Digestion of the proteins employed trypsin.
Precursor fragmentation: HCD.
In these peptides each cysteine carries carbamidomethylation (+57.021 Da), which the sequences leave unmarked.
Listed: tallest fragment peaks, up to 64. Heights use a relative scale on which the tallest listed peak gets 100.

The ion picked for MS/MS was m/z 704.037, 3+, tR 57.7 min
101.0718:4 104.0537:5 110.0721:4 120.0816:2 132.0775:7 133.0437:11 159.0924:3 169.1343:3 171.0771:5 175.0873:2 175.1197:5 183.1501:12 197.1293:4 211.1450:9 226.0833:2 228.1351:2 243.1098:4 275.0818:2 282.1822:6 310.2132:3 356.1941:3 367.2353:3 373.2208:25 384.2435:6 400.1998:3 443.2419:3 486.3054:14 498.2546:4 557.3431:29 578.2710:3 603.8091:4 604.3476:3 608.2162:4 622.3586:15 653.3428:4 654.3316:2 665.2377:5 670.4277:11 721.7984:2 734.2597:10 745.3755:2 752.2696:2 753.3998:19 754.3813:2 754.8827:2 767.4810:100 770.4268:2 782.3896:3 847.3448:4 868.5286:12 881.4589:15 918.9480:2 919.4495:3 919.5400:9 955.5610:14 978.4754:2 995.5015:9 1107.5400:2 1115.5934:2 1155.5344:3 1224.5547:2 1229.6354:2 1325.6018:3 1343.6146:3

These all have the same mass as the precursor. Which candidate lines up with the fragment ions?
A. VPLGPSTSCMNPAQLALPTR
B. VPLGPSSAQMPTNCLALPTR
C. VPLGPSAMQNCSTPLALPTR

C. Looking at matched b and y ions, we get 8 for A, 8 for B and 20 for C.

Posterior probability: 0.98
Peak assignments: 101.0718 is Q immonium, 104.0537 is M immonium, 133.0437 is C(cam) immonium, 169.1343 is a2+, 175.1197 is y1+, 183.1501 is internal PL-CO, 197.1293 is b2+, 211.1450 is internal PL, 243.1098 is internal QN, 275.0818 is internal NC, 282.1822 is internal PLA, 310.2132 is b3+, 356.1941 is y3-NH3+, 367.2353 is b4+, 373.2208 is y3+, 384.2435 is y7++, 486.3054 is y4+, 557.3431 is y5+, 604.3476 is b7-H2O+, 622.3586 is b7+, 670.4277 is y6+, 753.3998 is b8+, 767.4810 is y7+, 868.5286 is y8+, 881.4589 is b9+, 955.5610 is y9+, 978.4754 is b10-NH3+, 995.5015 is b10+, 1115.5934 is y10+, 1155.5344 is b11+, 1224.5547 is b12-H2O+, 1229.6354 is y11+, 1325.6018 is b13-H2O+, 1343.6146 is b13+